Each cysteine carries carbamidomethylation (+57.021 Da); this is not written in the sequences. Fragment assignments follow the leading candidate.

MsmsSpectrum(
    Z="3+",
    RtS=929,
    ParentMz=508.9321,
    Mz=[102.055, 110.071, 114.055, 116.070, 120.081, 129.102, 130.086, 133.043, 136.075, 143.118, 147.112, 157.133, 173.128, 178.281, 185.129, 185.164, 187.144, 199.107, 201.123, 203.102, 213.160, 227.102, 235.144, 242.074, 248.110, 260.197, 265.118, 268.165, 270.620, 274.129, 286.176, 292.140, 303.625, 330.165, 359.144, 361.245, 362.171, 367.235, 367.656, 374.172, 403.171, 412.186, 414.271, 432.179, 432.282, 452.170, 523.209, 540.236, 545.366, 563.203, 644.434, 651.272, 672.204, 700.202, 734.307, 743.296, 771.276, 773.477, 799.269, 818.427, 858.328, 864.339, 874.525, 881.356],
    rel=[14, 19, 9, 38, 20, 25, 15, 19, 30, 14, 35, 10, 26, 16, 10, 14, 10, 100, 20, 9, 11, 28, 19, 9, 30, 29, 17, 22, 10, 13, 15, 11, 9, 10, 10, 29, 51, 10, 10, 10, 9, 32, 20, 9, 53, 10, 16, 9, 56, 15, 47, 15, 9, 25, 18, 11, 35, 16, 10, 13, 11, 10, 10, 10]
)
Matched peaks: y1 +K at 147.112 | y2 +L at 260.197 | y3 +T at 361.245 | y4 +A at 432.282 | y5 +I at 545.366 | y6 +V at 644.434 | y7 +E at 773.477 | y8 +T at 874.525 | b3 +GPH at 292.140 | b4 +C at 452.170 | b5 +A at 523.209 | b6 +Q at 651.272 | b8 +TE at 881.356 | y1-H2O at 129.102 | y1-NH3 at 130.086 | y4-H2O at 414.271 | b3-H2O at 274.129 | b7-H2O at 734.307 | b7-H2O++ at 367.656 | b8-NH3 at 864.339 | b8-H2O++ at 432.179 | internal IAT-H2O at 268.165 | internal IAT at 286.176 | internal TEV at 330.165 | imm. E at 102.055 | imm. H at 110.071 | imm. C(cam) at 133.043
Peptide: GPHCAQTEVIATLK [99%]
Molecular formula: C65H109N19O21S | Theoretical neutral mass: 1523.7766 Da | Precursor error: -1.4 ppm | Matched intensity: 44% | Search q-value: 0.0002 | Termini: one end was not made by the enzyme

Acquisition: organism=Homo sapiens. Sample details: material: conditioned medium; strain: follower subpopulation. The peptides result from digestion with trypsin. Acquisition: HCD on Thermo Orbitrap Fusion Lumos Tribrid.